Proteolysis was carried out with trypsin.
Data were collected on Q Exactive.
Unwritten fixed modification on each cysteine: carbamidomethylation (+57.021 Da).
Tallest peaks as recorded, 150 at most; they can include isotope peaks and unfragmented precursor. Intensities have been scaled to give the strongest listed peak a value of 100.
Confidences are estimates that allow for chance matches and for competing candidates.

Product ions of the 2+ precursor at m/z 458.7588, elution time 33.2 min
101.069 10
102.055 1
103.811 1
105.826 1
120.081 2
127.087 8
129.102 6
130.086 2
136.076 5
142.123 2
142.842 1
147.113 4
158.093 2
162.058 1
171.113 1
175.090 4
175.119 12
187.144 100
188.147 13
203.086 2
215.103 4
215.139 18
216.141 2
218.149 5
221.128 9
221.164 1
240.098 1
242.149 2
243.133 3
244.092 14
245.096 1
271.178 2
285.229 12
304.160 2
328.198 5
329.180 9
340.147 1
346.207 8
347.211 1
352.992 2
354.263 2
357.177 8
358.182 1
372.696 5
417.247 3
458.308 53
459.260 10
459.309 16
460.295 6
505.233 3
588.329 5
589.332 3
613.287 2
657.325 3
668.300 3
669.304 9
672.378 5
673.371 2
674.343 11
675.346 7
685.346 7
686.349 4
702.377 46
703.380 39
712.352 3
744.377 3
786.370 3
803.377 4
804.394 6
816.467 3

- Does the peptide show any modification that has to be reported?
  Nope.

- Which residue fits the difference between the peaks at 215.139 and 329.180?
  Spacing 114.041 -> asparagine (N), residue mass 114.043.

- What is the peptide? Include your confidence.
    TLNEIQAK	98%

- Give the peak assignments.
  187.144 a(2); 702.377 y(6); 703.380 y(6)+i; 215.139 b(2); 244.092 internal NE; 188.147 a(2)+i; 329.180 b(3); 346.207 y(3); 357.177 internal LNE; 685.346 y(6)-NH3; 129.102 y(1)-H2O; 328.198 y(3)-H2O; 588.329 y(5); 218.149 y(2); 147.113 y(1); 686.349 y(6)-NH3+i; 243.133 internal EI; 589.332 y(5)+i; 216.141 b(2)+i; 242.149 internal IQ; 130.086 y(1)-NH3; 102.055 imm. E; 347.211 y(3)+i; 358.182 internal LNE+i; 245.096 internal NE+i

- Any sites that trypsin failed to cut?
  None present.

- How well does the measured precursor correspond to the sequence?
  Since the calculated m/z is 458.7585, the error works out to +0.5 ppm.